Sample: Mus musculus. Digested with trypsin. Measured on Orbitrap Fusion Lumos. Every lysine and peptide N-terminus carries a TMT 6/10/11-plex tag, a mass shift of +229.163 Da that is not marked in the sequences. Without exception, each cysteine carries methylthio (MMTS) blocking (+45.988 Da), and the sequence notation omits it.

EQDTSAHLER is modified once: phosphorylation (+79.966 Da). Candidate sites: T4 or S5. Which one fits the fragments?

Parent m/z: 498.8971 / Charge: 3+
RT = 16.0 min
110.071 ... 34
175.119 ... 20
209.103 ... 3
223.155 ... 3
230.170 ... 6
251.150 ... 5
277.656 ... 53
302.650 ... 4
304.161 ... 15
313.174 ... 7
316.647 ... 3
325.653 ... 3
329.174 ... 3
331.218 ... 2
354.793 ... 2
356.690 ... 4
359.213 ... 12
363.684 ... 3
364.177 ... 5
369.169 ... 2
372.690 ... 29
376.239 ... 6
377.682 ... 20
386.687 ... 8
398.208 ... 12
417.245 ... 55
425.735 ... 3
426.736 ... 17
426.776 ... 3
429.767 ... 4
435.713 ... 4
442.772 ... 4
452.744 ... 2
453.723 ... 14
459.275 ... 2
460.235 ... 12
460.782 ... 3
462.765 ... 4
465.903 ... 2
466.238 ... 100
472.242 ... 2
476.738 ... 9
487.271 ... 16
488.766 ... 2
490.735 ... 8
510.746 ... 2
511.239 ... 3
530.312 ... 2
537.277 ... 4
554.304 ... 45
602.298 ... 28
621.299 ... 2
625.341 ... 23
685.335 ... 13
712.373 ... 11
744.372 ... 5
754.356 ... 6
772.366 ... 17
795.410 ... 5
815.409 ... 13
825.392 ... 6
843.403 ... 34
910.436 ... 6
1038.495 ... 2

It is on T4, making the peptide EQDT(ph)SAHLER. Agreement with y6 2+ at 356.690 and y6 at 712.373 is found for T4 but not for S5.

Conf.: 99%
What each peak is:
466.238 → p-H3PO4 3+
417.245 → y3
277.656 → y4 2+
554.304 → y4
843.403 → b6-H3PO4
110.071 → imm H
602.298 → b3
625.341 → y5
175.119 → y1
772.366 → b5-H3PO4
487.271 → b2
304.161 → y2
685.335 → b4-H3PO4
359.213 → b1
398.208 → y7-H3PO4 2+
712.373 → y6
490.735 → b7-H3PO4 2+
313.174 → y5 2+
230.170 → cleaved tag
910.436 → y8-H3PO4
795.410 → y7-H3PO4
251.150 → internal-HL
356.690 → y6 2+
537.277 → y4-NH3
209.103 → internal-AH
223.155 → internal-HL-CO
331.218 → a1
1038.495 → y9-H3PO4
459.275 → a2